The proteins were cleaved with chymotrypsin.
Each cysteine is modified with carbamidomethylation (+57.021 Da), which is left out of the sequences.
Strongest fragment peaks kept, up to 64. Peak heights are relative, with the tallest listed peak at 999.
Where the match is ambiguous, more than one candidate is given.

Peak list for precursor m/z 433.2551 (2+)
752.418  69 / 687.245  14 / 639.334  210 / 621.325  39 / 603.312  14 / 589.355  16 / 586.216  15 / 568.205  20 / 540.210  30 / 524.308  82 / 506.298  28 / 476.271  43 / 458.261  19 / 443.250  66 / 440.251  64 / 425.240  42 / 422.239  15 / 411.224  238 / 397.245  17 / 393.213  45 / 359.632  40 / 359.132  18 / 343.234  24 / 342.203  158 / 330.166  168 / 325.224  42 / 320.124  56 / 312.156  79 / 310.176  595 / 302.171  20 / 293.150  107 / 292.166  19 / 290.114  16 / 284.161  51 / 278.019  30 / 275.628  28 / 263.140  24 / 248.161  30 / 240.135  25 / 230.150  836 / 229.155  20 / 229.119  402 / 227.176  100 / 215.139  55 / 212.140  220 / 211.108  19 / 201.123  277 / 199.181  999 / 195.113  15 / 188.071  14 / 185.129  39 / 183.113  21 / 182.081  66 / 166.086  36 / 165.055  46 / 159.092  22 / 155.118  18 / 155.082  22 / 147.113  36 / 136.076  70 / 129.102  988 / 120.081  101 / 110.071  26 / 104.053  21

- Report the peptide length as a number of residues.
  Peptide length = 7 residues.

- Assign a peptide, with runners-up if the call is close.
  IIDLTKY - 0.98

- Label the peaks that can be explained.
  [(136.076, "Imm-Y"), (182.081, "y1"), (199.181, "a2"), (227.176, "b2"), (292.166, "y2-H2O"), (293.150, "y2-NH3"), (310.176, "y2"), (312.156, "internal DLT-H2O"), (325.224, "internal LTK-H2O"), (330.166, "internal DLT"), (342.203, "b3"), (343.234, "internal LTK"), (393.213, "y3-H2O"), (411.224, "y3"), (443.250, "internal IDLT"), (458.261, "internal DLTK"), (506.298, "y4-H2O"), (524.308, "y4"), (621.325, "y5-H2O"), (639.334, "y5"), (752.418, "y6")]

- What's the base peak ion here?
  The ion at m/z 199.181 is a2, corresponding to the first 2 residues (II), charge 1+, minus CO.

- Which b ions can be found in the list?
  b2 and b3.

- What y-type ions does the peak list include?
  y1, y2, y3, y4, y5 and y6.